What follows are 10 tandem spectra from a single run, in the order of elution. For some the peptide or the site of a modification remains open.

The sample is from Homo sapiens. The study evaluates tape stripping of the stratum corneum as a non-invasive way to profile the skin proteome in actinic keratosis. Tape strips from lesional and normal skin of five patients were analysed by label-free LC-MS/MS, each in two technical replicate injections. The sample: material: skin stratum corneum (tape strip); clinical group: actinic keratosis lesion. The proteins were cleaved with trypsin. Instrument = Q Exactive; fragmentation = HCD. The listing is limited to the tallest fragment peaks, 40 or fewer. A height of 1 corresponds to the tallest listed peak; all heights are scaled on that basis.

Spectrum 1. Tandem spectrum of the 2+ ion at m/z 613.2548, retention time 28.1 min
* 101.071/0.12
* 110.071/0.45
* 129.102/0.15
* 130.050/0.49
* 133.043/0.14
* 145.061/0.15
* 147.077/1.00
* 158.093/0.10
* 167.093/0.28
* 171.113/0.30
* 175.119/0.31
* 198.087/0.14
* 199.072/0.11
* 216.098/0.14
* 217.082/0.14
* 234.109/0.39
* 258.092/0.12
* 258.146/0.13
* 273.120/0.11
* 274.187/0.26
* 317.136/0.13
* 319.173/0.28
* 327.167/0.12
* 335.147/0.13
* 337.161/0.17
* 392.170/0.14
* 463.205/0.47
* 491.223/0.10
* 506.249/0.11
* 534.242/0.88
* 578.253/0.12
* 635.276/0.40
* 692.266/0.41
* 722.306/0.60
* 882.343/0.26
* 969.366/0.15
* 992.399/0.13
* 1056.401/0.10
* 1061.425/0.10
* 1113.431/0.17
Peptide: QS[-18.0106]HGAAPC[+57.0215]SGGSQ, 0.85
Cleavages seen: 7 of 12
Measured neutral mass: 1224.495 Da
Fragment ions: 101.071 = a1, 110.071 = H immonium, 130.050 = y1-NH3, 133.043 = C(cam) immonium, 145.061 = int(SG), 147.077 = y1, 198.087 = b2, 216.098 = y2-H2O, 217.082 = y2-NH3, 234.109 = y2, 258.092 = int(PC[+57.0215]), 273.120 = y3-H2O, 317.136 = b3-H2O, 335.147 = b3, 337.161 = int(HGAA), 392.170 = b4, 463.205 = b5, 506.249 = a6, 534.242 = b6, 692.266 = y7, 992.399 = b11, 1061.425 = b12-H2O

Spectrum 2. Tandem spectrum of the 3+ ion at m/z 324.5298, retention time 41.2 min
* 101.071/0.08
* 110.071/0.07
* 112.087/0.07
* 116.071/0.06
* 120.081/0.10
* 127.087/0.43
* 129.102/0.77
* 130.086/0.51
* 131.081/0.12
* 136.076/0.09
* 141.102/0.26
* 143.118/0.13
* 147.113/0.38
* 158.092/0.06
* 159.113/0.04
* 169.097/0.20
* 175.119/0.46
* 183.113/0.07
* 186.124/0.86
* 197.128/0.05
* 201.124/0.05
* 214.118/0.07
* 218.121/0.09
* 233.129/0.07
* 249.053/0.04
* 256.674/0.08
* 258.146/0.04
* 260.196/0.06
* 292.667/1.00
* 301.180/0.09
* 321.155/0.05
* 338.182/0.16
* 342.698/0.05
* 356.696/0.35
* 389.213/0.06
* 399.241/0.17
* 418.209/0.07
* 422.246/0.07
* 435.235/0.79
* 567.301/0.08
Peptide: [+57.0215]-RRVDQLK, 0.55
Measured neutral mass: 970.568 Da
Fragment ions: 101.071 = Q immonium, 112.087 = R-NH3 immonium, 129.102 = y1-H2O, 130.086 = y1-NH3, 147.113 = y1, 260.196 = y2, 292.667 = b4++, 356.696 = b5++, 567.301 = b4-NH3

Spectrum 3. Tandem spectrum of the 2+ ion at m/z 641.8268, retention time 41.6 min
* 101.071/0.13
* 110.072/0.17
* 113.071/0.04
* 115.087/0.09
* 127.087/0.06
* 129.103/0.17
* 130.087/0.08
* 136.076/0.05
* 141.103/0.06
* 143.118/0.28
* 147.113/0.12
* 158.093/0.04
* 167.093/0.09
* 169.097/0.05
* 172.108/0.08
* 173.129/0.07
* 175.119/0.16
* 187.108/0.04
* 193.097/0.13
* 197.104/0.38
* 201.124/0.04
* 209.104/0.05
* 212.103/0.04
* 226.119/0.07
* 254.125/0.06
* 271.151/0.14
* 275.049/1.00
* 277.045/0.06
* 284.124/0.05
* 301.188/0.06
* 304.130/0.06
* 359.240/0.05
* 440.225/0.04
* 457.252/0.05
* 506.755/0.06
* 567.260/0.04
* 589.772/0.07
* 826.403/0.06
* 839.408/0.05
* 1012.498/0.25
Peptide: [+57.0215]-GRPAVC[+57.0215]QPQGR, 0.30
Measured neutral mass: 1281.639 Da
Fragment ions: 101.071 = Q immonium, 158.093 = y1-NH3, 175.119 = y1, 254.125 = b2-NH3, 271.151 = b2, 440.225 = y4-NH3, 457.252 = y4, 506.755 = y9++, 826.403 = b7, 1012.498 = y9

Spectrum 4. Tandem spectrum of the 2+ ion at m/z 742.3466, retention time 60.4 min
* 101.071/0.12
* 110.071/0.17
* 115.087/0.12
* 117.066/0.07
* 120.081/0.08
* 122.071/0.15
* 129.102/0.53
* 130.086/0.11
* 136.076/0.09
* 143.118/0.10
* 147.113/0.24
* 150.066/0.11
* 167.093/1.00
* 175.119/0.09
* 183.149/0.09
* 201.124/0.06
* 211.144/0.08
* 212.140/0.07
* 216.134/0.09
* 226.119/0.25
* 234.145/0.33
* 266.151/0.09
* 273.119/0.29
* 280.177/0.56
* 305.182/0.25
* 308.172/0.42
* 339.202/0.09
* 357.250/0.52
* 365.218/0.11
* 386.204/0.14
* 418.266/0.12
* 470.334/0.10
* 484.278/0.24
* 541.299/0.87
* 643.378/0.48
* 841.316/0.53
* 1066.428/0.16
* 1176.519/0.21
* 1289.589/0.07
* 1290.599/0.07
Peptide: H[+57.0215]LC[+57.0215]EEDPQLASK, 0.45 or [+57.0215]-HLC[+57.0215]EEDPQLASK, 0.30
Same sequence; the site is what is uncertain.
Measured neutral mass: 1482.679 Da
Fragment ions for the leading candidate: 101.071 = Q immonium, 110.071 = H immonium, 129.102 = y1-H2O, 130.086 = y1-NH3, 147.113 = y1, 167.093 = a1, 216.134 = y2-H2O, 226.119 = int(PQ), 234.145 = y2, 280.177 = a2, 305.182 = y3, 308.172 = b2, 339.202 = int(PQL), 418.266 = y4, 643.378 = y6, 841.316 = b6, 1066.428 = b8, 1176.519 = y10

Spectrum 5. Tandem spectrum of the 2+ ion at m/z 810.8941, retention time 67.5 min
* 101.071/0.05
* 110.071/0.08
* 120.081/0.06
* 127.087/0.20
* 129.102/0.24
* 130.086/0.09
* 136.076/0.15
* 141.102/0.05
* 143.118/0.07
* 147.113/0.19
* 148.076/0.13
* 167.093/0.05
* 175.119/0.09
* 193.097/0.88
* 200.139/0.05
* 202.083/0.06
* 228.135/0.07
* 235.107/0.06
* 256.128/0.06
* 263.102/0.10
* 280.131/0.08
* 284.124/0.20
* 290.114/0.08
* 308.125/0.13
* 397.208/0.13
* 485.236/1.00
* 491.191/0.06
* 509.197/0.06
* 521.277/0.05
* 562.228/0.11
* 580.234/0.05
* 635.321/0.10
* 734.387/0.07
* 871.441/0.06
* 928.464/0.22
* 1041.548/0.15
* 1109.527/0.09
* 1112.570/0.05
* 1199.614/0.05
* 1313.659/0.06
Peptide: [+57.0215]-YSNSALGHVNC[+57.0215]TIK, 0.70
Measured neutral mass: 1619.774 Da
Fragment ions: 110.071 = H immonium, 129.102 = y1-H2O, 130.086 = y1-NH3, 136.076 = Y immonium, 147.113 = y1, 193.097 = a1, 202.083 = int(SN), 280.131 = a2, 290.114 = b2-H2O, 308.125 = b2, 491.191 = b4-H2O, 509.197 = b4, 521.277 = y4, 562.228 = b5-H2O, 580.234 = b5, 635.321 = y5, 734.387 = y6, 871.441 = y7, 928.464 = y8, 1041.548 = y9, 1112.570 = y10, 1199.614 = y11, 1313.659 = y12

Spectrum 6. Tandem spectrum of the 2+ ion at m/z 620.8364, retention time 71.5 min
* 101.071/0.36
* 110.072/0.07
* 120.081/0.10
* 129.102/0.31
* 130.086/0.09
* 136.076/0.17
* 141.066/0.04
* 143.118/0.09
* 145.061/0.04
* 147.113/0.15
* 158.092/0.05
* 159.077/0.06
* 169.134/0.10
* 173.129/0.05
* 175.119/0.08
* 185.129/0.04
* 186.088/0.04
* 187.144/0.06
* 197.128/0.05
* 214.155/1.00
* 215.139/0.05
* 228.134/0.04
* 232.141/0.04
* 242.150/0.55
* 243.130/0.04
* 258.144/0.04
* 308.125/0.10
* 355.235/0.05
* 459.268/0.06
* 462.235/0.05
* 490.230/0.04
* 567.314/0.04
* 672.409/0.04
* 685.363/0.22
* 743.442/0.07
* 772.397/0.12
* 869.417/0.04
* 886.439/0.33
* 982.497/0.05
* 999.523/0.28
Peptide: [+57.0215]-ALINSPEGAVGR, 0.65
Measured neutral mass: 1239.658 Da
Fragment ions: 101.071 = a1, 158.092 = y1-NH3, 175.119 = y1, 214.155 = a2, 228.134 = int(IN), 232.141 = y2, 242.150 = b2, 355.235 = b3, 459.268 = y5, 685.363 = y7, 772.397 = y8, 869.417 = y9-NH3, 886.439 = y9, 982.497 = y10-NH3, 999.523 = y10

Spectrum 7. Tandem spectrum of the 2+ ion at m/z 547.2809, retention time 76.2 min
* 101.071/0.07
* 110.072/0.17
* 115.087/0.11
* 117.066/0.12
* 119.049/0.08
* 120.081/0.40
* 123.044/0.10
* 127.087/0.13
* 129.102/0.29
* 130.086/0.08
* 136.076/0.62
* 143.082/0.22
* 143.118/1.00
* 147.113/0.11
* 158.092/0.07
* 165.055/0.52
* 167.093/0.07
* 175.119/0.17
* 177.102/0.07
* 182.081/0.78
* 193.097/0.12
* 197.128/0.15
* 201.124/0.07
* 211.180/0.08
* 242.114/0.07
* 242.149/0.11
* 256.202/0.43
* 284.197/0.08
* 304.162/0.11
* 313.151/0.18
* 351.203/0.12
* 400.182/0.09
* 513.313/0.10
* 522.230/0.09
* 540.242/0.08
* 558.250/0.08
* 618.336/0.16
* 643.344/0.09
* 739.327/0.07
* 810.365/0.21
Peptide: [+57.0215]-LLASADDFGK, 0.70
Measured neutral mass: 1092.547 Da
Fragment ions: 120.081 = F immonium, 129.102 = y1-H2O, 130.086 = y1-NH3, 143.118 = a1, 147.113 = y1, 256.202 = a2, 284.197 = b2, 351.203 = y3, 739.327 = y7, 810.365 = y8

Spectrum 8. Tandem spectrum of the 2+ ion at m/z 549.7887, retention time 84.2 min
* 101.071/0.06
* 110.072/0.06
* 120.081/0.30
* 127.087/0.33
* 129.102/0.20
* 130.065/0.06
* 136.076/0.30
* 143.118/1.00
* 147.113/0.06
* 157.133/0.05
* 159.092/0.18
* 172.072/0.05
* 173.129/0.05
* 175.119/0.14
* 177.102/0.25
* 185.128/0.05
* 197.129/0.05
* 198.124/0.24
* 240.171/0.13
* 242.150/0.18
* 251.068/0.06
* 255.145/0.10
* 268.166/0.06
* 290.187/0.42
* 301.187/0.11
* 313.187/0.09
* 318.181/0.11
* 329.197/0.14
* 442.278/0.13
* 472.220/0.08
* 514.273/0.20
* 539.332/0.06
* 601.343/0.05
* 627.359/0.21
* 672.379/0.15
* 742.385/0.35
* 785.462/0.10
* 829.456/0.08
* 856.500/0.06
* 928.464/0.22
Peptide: [+57.0215]-IWDIGGQPR, 0.45 or [+57.0215]-LWDIGGQPR, 0.45
Leucine and isoleucine cannot be told apart here.
Measured neutral mass: 1097.563 Da
Fragment ions for the leading candidate: 101.071 = Q immonium, 143.118 = a1, 159.092 = W immonium, 175.119 = y1, 255.145 = y2-NH3, 329.197 = a2, 472.220 = b3, 514.273 = y5, 627.359 = y6, 742.385 = y7, 928.464 = y8

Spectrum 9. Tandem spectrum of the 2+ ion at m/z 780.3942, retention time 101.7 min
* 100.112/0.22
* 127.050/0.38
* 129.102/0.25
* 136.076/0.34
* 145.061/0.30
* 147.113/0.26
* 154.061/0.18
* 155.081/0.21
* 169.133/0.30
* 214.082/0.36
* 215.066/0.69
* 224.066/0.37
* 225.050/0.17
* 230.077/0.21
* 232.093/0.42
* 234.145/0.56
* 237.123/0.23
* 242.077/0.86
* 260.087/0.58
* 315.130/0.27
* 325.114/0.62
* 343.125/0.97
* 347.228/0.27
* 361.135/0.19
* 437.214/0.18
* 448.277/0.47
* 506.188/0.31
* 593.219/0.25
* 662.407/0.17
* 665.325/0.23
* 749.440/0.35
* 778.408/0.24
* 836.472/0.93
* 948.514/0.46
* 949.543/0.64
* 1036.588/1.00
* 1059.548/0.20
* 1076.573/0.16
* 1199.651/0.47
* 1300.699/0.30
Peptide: [+57.0215]-DSTYSLSSTLTLSK, 0.70
Measured neutral mass: 1558.774 Da
Fragment ions: 129.102 = y1-H2O, 136.076 = Y immonium, 145.061 = a1, 147.113 = y1, 232.093 = a2, 234.145 = y2, 242.077 = b2-H2O, 260.087 = b2, 343.125 = b3-H2O, 347.228 = y3, 361.135 = b3, 448.277 = y4, 506.188 = b4-H2O, 593.219 = b5-H2O, 662.407 = y6, 749.440 = y7, 836.472 = y8, 1036.588 = y10, 1199.651 = y11, 1300.699 = y12

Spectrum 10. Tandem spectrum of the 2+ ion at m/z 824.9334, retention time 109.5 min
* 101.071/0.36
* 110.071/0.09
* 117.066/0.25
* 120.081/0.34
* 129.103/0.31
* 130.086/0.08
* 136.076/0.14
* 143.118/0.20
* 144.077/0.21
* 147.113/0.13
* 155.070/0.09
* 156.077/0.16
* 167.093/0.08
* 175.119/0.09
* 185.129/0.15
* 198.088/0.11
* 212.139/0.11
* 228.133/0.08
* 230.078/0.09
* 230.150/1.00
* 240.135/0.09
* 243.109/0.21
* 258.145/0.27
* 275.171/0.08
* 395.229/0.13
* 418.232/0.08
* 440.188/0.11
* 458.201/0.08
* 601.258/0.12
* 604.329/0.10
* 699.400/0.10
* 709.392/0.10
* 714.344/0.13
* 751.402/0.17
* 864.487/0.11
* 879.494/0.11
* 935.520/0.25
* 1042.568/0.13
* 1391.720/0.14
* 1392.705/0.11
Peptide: [+57.0215]-SINDNIAIFTEVQK, 0.70
Measured neutral mass: 1647.852 Da
Fragment ions: 101.071 = Q immonium, 117.066 = a1, 120.081 = F immonium, 129.103 = y1-H2O, 130.086 = y1-NH3, 147.113 = y1, 185.129 = int(IA), 228.133 = int(IN), 230.078 = int(ND), 230.150 = a2, 240.135 = b2-H2O, 258.145 = b2, 275.171 = y2, 601.258 = b5, 604.329 = y5, 714.344 = b6, 751.402 = y6, 864.487 = y7, 935.520 = y8, 1391.720 = y12